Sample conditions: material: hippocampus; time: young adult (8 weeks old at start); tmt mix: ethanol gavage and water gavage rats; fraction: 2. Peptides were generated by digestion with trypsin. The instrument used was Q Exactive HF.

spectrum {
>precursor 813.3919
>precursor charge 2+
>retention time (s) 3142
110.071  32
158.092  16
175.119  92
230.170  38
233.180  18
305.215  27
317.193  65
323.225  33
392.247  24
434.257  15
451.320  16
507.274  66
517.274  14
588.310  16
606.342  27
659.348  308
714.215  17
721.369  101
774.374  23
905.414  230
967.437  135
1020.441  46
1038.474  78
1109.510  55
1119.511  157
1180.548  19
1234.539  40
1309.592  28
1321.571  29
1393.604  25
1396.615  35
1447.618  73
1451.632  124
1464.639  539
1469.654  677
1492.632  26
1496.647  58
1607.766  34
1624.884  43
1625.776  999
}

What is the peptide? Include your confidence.
[+304.2071]-SDVDMDAAAEAAR
Confidence in the match: 99%
Alternatives: none

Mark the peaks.
  1625.776 precursor
  659.348 y7
  905.414 y9
  1119.511 y11
  967.437 b6
  721.369 b4
  175.119 y1
  1038.474 b7
  507.274 b2
  317.193 y3
  1109.510 b8
  1020.441 y10
  1234.539 y12
  1309.592 b10
  305.215 whole tag
  606.342 b3
  392.247 b1
  774.374 y8
  1180.548 b9
  158.092 y1-NH3
  588.310 y6
  517.274 y5